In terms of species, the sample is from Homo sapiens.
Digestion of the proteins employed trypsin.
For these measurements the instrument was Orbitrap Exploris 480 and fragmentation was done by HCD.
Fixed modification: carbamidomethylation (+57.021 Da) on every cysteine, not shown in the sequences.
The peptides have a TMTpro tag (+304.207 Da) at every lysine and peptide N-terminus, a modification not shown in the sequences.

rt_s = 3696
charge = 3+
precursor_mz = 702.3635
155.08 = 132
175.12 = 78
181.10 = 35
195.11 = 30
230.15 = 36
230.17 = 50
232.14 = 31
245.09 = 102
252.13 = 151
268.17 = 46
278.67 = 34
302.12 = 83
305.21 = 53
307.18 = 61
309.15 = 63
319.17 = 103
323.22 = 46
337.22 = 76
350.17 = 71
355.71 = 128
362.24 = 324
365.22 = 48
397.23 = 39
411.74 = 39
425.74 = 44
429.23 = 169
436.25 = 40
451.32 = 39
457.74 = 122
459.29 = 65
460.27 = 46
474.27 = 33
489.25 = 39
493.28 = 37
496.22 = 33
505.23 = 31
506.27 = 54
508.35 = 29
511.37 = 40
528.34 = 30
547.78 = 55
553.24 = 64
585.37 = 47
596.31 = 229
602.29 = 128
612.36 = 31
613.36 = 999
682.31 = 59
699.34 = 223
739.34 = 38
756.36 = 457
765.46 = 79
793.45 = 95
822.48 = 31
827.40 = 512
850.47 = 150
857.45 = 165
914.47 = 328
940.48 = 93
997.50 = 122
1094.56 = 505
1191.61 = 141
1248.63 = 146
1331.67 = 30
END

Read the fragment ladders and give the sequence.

The precursor m/z of 702.3635 at charge 3+ translates to a neutral mass of 2104.069 Da.

y series from the C-terminal end, starting value H2O + H+ (19.018):
y1 175.12: +156.10 = R
y2 232.14: +57.02 = G
y3 319.17: +87.03 = S
y? 505.23: +186.06 = perhaps W, or A + D, or E + G (order unknown)
y? 602.29: +97.06 = P
y? 699.34: +97.05 = P
y? 756.36: +57.02 = G
y? 827.40: +71.04 = A
y? 940.48: +113.08 = L/I
y? 997.50: +57.02 = G
y? 1094.56: +97.06 = P
y? 1191.61: +97.05 = P
y? 1248.63: +57.02 = G
From the end of the y ladder to the whole peptide (MH+): 856.45 = unidentified residues

b ladder, read from the N-terminal end, beginning with a proton (1.007):
b1 362.24: +361.23 = G with the terminal +304.21
b2 459.29: +97.05 = P
b4 613.36: +154.07 = perhaps G + P (order unknown)
b6 857.45: +244.09 = perhaps M(+15.99) + P (order unknown)
b7 914.47: +57.02 = G

Reading, N- to C-terminus: GP<gap 154.07><gap 244.09>GPPGLAGPP<gap 186.06>SGR (unresolved stretches are given as masses). Mass does not tell L from I, so L stands for either.

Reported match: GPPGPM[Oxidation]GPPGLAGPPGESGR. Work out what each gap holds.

- PG: calculated 154.074, observed 154.07
- PM[Oxidation]: calculated 244.088, observed 244.09
- GE: calculated 186.064, observed 186.06
Calculated mass 2104.070 Da; observed 2104.069 Da.

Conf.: 99%
What each peak is: {"175.12": "y1", "232.14": "y2", "319.17": "y3", "505.23": "y5", "602.29": "y6", "699.34": "y7", "350.17": "y7++", "756.36": "y8", "827.40": "y9", "940.48": "y10", "997.50": "y11", "1094.56": "y12", "547.78": "y12++", "1191.61": "y13", "596.31": "y13++", "1248.63": "y14", "362.24": "b1", "459.29": "b2", "613.36": "b4", "857.45": "b6", "914.47": "b7", "682.31": "y7-NH3", "739.34": "y8-NH3", "1331.67": "y15-CH4SO", "793.45": "b6-CH4SO", "850.47": "b7-CH4SO", "528.34": "a3", "585.37": "a4", "155.08": "internal PG", "195.11": "internal PP", "245.09": "internal PM[Oxidation]", "252.13": "internal PPG", "268.17": "internal PGL", "302.12": "internal GPM[Oxidation]", "309.15": "internal GPPG", "365.22": "internal PPGL", "436.25": "internal PPGLA", "493.28": "internal PPGLAG", "496.22": "internal PPGPM[Oxidation]", "553.24": "internal PPGPM[Oxidation]G", "305.21": "tag ion"}